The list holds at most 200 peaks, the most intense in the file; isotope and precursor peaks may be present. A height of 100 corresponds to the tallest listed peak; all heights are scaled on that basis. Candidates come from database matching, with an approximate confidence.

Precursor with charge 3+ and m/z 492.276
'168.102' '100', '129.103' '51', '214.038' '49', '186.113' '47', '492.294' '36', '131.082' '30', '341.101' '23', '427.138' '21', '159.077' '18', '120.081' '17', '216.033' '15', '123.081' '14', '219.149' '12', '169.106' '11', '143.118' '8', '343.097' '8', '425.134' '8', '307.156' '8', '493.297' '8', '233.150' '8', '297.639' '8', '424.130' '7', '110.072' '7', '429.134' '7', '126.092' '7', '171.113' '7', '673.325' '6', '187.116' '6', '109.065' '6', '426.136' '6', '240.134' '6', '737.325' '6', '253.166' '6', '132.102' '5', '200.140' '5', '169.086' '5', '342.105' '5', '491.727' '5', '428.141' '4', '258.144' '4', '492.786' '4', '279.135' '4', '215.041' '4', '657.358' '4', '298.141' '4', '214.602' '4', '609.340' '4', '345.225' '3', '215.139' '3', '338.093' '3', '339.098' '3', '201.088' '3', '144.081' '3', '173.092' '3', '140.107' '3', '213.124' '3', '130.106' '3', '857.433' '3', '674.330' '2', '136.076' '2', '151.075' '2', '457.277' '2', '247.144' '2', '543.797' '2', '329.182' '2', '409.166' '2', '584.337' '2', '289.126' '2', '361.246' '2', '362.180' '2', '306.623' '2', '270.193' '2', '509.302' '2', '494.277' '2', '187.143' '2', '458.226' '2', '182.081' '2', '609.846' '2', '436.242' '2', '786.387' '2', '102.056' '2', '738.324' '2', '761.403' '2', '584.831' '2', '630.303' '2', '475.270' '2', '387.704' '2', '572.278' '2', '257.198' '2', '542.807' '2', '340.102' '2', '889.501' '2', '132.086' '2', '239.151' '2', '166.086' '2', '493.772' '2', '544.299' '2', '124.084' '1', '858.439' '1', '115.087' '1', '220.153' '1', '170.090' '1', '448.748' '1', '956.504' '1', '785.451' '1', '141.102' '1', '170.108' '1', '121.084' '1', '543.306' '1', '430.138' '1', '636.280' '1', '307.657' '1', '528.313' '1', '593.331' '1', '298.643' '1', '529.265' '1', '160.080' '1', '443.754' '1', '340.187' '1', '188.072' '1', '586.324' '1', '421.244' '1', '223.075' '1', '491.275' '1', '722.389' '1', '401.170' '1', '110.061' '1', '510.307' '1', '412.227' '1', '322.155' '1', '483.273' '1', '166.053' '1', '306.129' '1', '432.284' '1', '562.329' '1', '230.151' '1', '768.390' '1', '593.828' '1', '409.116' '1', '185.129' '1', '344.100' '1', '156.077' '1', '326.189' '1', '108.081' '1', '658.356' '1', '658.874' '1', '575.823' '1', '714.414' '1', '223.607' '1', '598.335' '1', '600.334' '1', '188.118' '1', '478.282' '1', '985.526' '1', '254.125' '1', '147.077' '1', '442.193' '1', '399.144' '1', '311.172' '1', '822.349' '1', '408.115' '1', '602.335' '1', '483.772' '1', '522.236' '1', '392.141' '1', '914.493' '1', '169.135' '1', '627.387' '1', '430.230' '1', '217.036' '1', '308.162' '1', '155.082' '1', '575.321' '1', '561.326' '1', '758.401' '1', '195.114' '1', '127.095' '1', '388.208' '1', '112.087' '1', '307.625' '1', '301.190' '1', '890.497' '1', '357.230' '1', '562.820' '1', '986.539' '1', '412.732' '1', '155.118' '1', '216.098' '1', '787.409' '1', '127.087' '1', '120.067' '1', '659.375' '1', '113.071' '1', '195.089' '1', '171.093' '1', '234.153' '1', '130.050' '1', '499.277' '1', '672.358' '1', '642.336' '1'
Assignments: 131.082 -> a2; 159.077 -> b2; 233.150 -> y2; 240.134 -> b3-H2O; 132.102 -> y1; 258.144 -> b3; 609.340 -> y11²⁺; 215.139 -> y2-H2O; 329.182 -> b4; 361.246 -> y3; 509.302 -> y9²⁺; 458.226 -> b5; 609.846 -> y11²⁺ isotope; 436.242 -> y8-H2O²⁺; 102.056 -> imm E; 761.403 -> y7; 889.501 -> y8; 132.086 -> a2 isotope; 448.748 -> b9-H2O²⁺; 785.451 -> b8; 160.080 -> b2 isotope; 586.324 -> b6; 432.284 -> y4; 230.151 -> a3; 658.874 -> y12²⁺; 714.414 -> b7; 600.334 -> y11-H2O²⁺; 311.172 -> b4-H2O; 914.493 -> b9; 430.230 -> a5; 561.326 -> y5; 301.190 -> a4; 890.497 -> y8 isotope; 659.375 -> y12²⁺ isotope; 234.153 -> y2 isotope; 672.358 -> b13²⁺
Call: SAVAEKKAEEAKTL, probability 0.90
Modified residues: none; Matched intensity: 13%; Bond coverage: 12 of 13; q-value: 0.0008; Protein: Small ribosomal subunit protein bS20 (rpsT, A0A0K2GK23); Protein positions: 38-51; Species: Nitrospira moscoviensis; Observed mass: 1473.806 Da

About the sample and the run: The origin of the sample is Nitrospira moscoviensis. Experimental condition: strain: M-1; genome: NZ_CP011801.1; material: cells; medium: NOB mineral salts medium with nitrite; setting: membrane bioreactor, steady state; extract: membrane protein fraction (DDM solubilised). The digestion used chymotrypsin. These spectra were measured on Q Exactive.